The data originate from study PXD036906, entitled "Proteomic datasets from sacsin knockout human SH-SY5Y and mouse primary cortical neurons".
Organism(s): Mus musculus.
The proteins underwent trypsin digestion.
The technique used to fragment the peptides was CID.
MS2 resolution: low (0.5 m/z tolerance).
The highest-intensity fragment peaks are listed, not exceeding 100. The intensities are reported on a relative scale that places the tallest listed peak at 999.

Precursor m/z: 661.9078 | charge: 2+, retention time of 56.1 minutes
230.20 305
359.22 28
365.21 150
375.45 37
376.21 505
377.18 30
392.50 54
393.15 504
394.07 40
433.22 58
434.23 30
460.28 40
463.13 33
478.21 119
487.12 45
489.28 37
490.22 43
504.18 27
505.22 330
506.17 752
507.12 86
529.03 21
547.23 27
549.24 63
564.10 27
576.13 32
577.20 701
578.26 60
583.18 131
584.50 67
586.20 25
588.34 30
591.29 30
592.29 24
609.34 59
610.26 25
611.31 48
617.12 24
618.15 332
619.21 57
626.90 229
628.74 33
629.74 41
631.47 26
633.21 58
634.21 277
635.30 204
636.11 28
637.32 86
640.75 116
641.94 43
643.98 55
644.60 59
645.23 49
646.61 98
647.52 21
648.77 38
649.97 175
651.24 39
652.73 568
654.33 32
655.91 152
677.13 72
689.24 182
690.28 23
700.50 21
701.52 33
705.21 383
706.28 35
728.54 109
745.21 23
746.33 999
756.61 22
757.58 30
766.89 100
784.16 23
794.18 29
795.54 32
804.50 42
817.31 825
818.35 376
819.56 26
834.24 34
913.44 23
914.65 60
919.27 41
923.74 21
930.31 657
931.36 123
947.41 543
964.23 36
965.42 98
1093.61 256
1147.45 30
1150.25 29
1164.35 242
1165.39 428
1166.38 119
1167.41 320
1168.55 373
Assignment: (+229.16)-YLAGALEK(+229.16)
Probability correct: 99%
Other candidates: none close
Modifications: a TMT 6/10/11-plex tag on the N-terminus and a TMT 6/10/11-plex tag on K8 | Chemical formula: C56[13C]8H105N11[15N]2O16 | Calculated mass: 1321.8011 Da | Intensity explained: 58% | Backbone bonds with an ion: 7 of 7 | Source protein: HECT-type E3 ubiquitin transferase (Herc1, E9PZP8) | Position in protein: 3498-3505 | Residues whose order the peaks leave open: none
Ion assignments: 376.21 [y1]; 377.18 [y1 isotope]; 393.15 [b1]; 394.07 [b1 isotope]; 478.21 [a2]; 487.12 [y2-H2O]; 505.22 [y2]; 506.17 [b2]; 507.12 [b2 isotope]; 549.24 [a3]; 577.20 [b3]; 578.26 [b3 isotope]; 618.15 [y3]; 619.21 [y3 isotope]; 634.21 [b4]; 652.73 [parent-H2O++]; 689.24 [y4]; 690.28 [y4 isotope]; 705.21 [b5]; 706.28 [b5 isotope]; 746.33 [y5]; 817.31 [y6]; 913.44 [y7-NH3]; 930.31 [y7]; 931.36 [y7 isotope]; 947.41 [b7]